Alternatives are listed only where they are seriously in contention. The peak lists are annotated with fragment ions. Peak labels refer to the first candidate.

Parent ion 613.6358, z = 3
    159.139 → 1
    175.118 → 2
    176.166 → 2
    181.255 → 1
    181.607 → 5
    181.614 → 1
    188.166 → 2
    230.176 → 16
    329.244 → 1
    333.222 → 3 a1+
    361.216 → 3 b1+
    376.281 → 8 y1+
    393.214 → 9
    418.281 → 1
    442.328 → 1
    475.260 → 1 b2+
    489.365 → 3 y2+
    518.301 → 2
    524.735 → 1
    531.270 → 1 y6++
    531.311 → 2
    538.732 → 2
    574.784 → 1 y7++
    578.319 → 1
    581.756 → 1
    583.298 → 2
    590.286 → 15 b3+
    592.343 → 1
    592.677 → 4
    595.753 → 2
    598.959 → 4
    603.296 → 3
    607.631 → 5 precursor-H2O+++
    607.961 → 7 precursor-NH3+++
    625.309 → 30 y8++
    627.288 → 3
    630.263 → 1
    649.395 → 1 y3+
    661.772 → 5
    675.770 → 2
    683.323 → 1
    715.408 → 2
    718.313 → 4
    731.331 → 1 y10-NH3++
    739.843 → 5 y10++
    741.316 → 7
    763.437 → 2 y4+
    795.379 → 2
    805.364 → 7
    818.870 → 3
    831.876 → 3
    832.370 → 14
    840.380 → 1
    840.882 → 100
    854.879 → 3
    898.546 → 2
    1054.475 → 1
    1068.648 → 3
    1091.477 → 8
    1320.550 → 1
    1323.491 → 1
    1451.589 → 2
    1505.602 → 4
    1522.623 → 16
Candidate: (tmt)-MNDTSFENC(cam)IK(tmt), carrying a sodium ion in place of a proton (+21.982 Da) at an undetermined site [0.90]
From protein: Anaerobic glycerol-3-phosphate dehydrogenase subunit C (glpC, P0A997)
Protein positions: 1-11
Organism: Escherichia coli
Measured neutral mass: 1837.886 Da

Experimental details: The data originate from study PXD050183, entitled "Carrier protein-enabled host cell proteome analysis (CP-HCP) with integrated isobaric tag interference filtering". Sample origin: Escherichia coli. DH5-alpha E. coli grown in LB, lysed, trypsin-digested, TMT-labelled and multiplexed with varying carrier proteome and BSA; analysed on Orbitrap Fusion by data-dependent MS2 or SPS-MS3 with real-time search. Recorded for this sample: strain: DH5-alpha; material: cell lysate digest; medium: LB broth. Digestion of the proteins employed trypsin. Acquired on Orbitrap Fusion with HCD.